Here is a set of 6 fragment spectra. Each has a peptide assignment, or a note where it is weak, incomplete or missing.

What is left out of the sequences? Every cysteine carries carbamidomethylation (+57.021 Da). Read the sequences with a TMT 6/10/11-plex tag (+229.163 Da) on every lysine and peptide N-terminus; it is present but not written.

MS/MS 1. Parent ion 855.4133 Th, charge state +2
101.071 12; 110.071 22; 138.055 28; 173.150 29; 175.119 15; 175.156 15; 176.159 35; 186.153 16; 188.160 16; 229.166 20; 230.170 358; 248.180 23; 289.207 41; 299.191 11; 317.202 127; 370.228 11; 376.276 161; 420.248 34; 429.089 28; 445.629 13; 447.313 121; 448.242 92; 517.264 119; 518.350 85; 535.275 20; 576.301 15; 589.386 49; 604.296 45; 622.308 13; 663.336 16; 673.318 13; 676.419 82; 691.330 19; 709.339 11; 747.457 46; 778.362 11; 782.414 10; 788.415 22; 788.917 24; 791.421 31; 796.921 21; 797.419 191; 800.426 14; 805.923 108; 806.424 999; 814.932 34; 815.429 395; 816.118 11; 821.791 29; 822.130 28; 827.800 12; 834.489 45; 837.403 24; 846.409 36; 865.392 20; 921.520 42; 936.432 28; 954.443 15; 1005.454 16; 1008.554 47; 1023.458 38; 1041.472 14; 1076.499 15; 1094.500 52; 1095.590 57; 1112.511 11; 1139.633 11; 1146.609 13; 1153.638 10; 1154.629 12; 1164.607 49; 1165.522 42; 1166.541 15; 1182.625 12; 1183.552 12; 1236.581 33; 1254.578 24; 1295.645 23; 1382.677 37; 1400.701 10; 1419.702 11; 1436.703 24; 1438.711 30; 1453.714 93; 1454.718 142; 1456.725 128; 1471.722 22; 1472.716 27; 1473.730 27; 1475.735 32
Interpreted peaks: y1 +K = 376.276 | y2 +A = 447.313 | y3 +A = 518.350 | y4 +A = 589.386 | y5 +S = 676.419 | y6 +A = 747.457 | y7 +S = 834.489 | y8 +S = 921.520 | y9 +S = 1008.554 | y10 +S = 1095.590 | b1 +S = 317.202 | b2 +M = 448.242 | y11-98 = 1164.607 | y12-98 = 1295.645 | b3-98 = 517.264 | b4-98 = 604.296 | b5-98 = 691.330 | b6-98 = 778.362 | b7-98 = 865.392 | b8-98 = 936.432 | b9-98 = 1023.458 | b10-98 = 1094.500 | b12-98 = 1236.581 | a1 = 289.207 | a2 = 420.248 | precursor-98^2 = 806.424 | precursor-18^2 = 846.409 | whole tag = 230.170
Peptide call: SMS[Phospho]SSSSASAAAK
Conf.: 45%
Close rivals: SMSS[Phospho]SSSASAAAK, probability 35%; SMSSS[Phospho]SSASAAAK, probability 15%; SMSSSS[Phospho]SASAAAK, probability 5%
Taxon: Rattus norvegicus

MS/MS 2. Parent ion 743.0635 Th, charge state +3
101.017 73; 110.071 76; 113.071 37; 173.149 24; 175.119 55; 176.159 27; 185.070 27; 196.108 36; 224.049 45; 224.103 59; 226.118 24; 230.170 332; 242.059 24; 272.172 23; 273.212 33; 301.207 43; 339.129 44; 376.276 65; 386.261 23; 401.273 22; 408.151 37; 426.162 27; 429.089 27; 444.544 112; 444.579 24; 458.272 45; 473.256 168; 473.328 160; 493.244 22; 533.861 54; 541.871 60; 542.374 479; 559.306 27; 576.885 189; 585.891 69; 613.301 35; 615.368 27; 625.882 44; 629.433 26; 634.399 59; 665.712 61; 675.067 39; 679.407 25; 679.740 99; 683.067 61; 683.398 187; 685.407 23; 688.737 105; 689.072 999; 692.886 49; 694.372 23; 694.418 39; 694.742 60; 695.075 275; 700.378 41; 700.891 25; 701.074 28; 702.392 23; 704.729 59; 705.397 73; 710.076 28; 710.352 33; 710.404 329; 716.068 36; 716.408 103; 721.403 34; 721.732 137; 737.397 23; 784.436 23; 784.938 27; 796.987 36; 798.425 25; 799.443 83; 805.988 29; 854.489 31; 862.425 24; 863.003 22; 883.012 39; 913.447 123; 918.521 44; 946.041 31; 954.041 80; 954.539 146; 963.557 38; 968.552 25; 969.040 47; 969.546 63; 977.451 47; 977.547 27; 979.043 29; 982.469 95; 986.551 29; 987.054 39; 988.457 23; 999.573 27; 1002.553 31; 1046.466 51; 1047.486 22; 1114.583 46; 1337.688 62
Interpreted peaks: y1 +K = 376.276 | y2 +P = 473.328 | y3 +R = 629.433 | y5^2 +PK = 542.374 | y6^2 +S[Phospho] = 625.882 | y7^2 +D = 683.398 | b1 +A = 301.207 | b3 +GD = 473.256 | b6 +M[Oxidation]LE = 862.425 | b7 +D = 977.451 | y5-17^2 = 533.861 | y6-98^2 = 576.885 | y7-98^2 = 634.399 | b6-64 = 798.425 | b7-64 = 913.447 | b8-98 = 1046.466 | a1 = 273.212 | precursor-98^3 = 710.404 | precursor-64^3 = 721.732 | precursor-17^3 = 737.397 | whole tag = 230.170
Peptide call: AGDM[Oxidation]LEDS[Phospho]PKRPK
Conf.: 99%
Calculated mass: 2226.1688 Da
Taxon: Rattus norvegicus
Order not fixed by the main ion series: G2-D3, M4-E6, P9-K10

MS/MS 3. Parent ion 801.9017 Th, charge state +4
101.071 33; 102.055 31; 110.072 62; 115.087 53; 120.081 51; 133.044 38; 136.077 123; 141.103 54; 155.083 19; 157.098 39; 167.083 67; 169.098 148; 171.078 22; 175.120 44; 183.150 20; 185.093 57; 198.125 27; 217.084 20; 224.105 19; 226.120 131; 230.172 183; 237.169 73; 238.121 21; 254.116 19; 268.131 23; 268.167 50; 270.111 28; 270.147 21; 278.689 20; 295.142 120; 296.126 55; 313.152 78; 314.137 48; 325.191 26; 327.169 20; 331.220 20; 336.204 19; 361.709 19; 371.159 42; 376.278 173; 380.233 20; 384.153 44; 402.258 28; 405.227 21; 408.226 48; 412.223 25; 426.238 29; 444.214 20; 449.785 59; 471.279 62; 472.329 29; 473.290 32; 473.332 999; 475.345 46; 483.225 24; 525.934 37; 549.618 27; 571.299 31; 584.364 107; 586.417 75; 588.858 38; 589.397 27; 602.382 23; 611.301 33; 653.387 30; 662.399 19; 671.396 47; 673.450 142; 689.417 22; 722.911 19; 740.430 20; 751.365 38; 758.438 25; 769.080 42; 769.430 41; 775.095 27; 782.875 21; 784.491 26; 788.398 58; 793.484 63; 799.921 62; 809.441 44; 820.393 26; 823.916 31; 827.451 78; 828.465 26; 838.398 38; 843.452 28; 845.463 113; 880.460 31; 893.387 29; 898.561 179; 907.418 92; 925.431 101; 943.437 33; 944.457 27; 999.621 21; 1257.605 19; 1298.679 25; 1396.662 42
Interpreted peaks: y1 +K = 376.278 | y2 +P = 473.332 | y2^2 = 237.169 | y3 +L = 586.417 | y4 +S = 673.450 | y6 +PQ = 898.561 | y6^2 = 449.785 | b1 +T = 331.220 | b2 +A = 402.258 | b7 = 943.437 | b3-98 = 471.279 | b4-98 = 584.364 | b5-98 = 671.396 | b5-18 = 751.365 | b6-18 = 838.398 | b7-98 = 845.463 | b7-18 = 925.431 | int PA-28 = 141.103 | int VG = 157.098 | int SP-18 = 167.083 | int PA = 169.098 | int SP = 185.093 | int PQ-28 = 198.125 | int SE = 217.084 | int PQ = 226.120 | int PAV = 268.167 | int TPA = 270.147 | int PQS-18 = 295.142 | int PSE-18 = 296.126 | int PQS = 313.152 | int PSE = 314.137 | int PAVG = 325.191 | int TPQ = 327.169 | int PSEG = 371.159 | int PAVGS = 412.223 | int PQSL = 426.238 | imm. Q = 101.071 | imm. E = 102.055 | imm. C(cam) = 133.044 | imm. Y = 136.077 | whole tag = 230.172
Peptide call: TAS[Phospho]ISSSPSEGTPAVGSYGCTPQSLPK
Conf.: 80%
Close rivals: TASIS[Phospho]SSPSEGTPAVGSYGCTPQSLPK, probability 5%

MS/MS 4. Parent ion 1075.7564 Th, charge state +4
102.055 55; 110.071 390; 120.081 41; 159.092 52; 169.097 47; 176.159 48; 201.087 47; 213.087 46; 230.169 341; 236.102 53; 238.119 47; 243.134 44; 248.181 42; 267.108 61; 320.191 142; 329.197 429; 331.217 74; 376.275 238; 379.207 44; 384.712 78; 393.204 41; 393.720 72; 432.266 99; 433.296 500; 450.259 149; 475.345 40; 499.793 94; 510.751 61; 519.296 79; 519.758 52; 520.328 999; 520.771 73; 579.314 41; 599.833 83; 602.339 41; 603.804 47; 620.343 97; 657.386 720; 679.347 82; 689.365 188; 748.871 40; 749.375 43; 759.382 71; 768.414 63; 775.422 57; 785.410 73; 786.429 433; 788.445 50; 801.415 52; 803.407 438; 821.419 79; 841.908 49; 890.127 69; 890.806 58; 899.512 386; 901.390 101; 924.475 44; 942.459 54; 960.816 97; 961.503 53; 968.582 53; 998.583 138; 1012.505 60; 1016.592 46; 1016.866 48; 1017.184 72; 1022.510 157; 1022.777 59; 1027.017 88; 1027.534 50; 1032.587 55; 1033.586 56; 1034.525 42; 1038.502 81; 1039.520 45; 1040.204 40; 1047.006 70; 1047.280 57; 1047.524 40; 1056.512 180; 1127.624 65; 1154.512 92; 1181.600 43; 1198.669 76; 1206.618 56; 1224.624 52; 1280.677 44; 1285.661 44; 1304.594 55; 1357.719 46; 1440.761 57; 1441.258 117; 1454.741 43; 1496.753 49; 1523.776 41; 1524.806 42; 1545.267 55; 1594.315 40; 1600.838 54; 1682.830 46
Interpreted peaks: y1 +K = 376.275 | y2 +G = 433.296 | y3 +S = 520.328 | y4 +H = 657.386 | y4^2 = 329.197 | y5 +E = 786.429 | y5^2 = 393.720 | y6 +L = 899.512 | y6^2 = 450.259 | y7 +V = 998.583 | y7^2 = 499.793 | y8 +E = 1127.624 | y9 +A = 1198.669 | y9^2 = 599.833 | y19^3 = 890.127 | y21^3 +PD = 960.816 | b1 +T = 331.217 | b2 +T = 432.266 | b3 +S = 519.296 | b4 +T = 620.343 | b6 +S[Phospho]N = 901.390 | y4-18^2 = 320.191 | y5-18 = 768.414 | y5-18^2 = 384.712 | y14-17 = 1682.830 | b4-18 = 602.339 | b5-98 = 689.365 | b6-98 = 803.407 | int PA = 169.097 | int AE = 201.087 | int PD = 213.087 | int LE = 243.134 | int EH = 267.108 | imm. E = 102.055 | imm. H = 110.071 | imm. F = 120.081 | imm. W = 159.092 | whole tag = 230.169
Peptide call: TTSTS[Phospho]NPSS[Phospho]PAPDWYKDFVTDADAEVLEHSGK
Conf.: 55%
Close rivals: TTSTSNPS[Phospho]S[Phospho]PAPDWYKDFVTDADAEVLEHSGK, probability 20%; TTSTS[Phospho]NPS[Phospho]SPAPDWYKDFVTDADAEVLEHSGK, probability 10%

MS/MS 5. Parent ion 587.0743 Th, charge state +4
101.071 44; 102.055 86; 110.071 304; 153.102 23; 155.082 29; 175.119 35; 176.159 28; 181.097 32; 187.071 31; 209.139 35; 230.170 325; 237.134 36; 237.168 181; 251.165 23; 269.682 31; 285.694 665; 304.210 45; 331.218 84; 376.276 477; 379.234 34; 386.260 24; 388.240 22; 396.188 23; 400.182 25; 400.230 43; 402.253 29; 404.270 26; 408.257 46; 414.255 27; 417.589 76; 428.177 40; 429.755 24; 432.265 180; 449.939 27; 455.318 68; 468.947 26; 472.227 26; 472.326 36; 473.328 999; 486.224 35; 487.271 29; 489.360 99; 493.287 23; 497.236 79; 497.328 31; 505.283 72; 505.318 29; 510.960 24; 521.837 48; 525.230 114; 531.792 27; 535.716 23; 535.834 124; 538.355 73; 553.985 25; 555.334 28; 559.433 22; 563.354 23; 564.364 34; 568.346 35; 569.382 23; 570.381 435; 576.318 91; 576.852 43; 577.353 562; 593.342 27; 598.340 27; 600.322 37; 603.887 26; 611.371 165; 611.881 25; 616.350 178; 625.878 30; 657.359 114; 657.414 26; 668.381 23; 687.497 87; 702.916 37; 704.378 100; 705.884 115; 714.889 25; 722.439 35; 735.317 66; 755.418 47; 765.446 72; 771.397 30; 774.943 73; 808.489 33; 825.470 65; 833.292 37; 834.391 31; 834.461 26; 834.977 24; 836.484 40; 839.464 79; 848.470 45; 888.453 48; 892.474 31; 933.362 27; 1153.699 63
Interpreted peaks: y1 +K = 376.276 | y2 +P = 473.328 | y2^2 = 237.168 | y3 +P = 570.381 | y3^2 = 285.694 | b1 +T = 331.218 | b2 +T = 432.265 | b4 +PS = 616.350 | b6^2 +PK = 535.834 | b13^2 = 888.453 | y2-18 = 455.318 | y6-18 = 825.470 | b2-18 = 414.255 | b4-18 = 598.340 | b7-98 = 1153.699 | b7-98^2 = 577.353 | b8-98^2 = 625.878 | b10-98^2 = 702.916 | b12-98^2 = 774.943 | b13-98^2 = 839.464 | a2 = 404.270 | int PG = 155.082 | int GE = 187.071 | int PPGSG = 396.188 | int PGSGE = 428.177 | int PPGSGE = 525.230 | imm. E = 102.055 | whole tag = 230.170
Peptide call: TTPSPKT[Phospho]PPGSGEPPK
Conf.: 99%
Calculated mass: 2344.2648 Da
Order not fixed by the main ion series: P3-S4, P5-K6, T7-E13

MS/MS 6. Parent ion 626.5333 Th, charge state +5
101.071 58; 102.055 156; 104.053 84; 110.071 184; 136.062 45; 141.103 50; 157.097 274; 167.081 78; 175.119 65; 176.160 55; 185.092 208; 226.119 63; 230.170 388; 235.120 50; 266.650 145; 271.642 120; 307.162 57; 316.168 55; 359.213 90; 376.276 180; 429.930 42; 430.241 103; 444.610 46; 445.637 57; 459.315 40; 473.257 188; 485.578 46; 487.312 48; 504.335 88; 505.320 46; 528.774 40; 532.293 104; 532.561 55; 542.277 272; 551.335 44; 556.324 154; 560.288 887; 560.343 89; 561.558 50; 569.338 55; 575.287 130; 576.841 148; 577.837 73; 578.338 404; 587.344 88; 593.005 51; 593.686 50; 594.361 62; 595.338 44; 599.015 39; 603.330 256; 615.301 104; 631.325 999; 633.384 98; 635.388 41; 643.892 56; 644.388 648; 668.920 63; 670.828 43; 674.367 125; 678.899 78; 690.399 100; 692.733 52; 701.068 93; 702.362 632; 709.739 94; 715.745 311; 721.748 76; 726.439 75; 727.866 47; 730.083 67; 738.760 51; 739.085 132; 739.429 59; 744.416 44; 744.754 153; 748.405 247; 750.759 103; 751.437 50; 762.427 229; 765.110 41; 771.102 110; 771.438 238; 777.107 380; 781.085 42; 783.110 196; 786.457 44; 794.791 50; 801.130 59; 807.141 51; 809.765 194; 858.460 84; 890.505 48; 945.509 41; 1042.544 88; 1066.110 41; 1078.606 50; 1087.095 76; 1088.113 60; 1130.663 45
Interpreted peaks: y1 +K = 376.276 | y2 +Q = 504.335 | y3 +E = 633.384 | y4 +E = 762.427 | y5^2 +K = 560.343 | y7^2 +PA = 644.388 | y7^3 = 429.930 | y15^3 = 748.405 | y17^3 +PS = 809.765 | b1 +E = 359.213 | b2 +N = 473.257 | b3 +S = 560.288 | b4 +A = 631.325 | b5 +A = 702.362 | y2-17 = 487.312 | y4-18 = 744.416 | y5-18^2 = 551.335 | y6-17^2 = 587.344 | y7-18^2 = 635.388 | y8-98^2 = 678.899 | b3-18 = 542.277 | a3 = 532.293 | a4 = 603.330 | a5 = 674.367 | int PS-28 = 157.097 | int PS-18 = 167.081 | int PS = 185.092 | int PH = 235.120 | imm. Q = 101.071 | imm. E = 102.055 | imm. H = 110.071 | whole tag = 230.170
Peptide call: ENSAAPSPIRPHSTS[Phospho]PAKEEQK
Conf.: 70%
Close rivals: ENSAAPS[Phospho]PIRPHSTSPAKEEQK, probability 20%; ENSAAPSPIRPHS[Phospho]TSPAKEEQK, probability 5%
Taxon: Rattus norvegicus

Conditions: The sample material stems from Rattus norvegicus. The protease used was trypsin. Tandem mass spectra were obtained on LTQ Orbitrap Elite.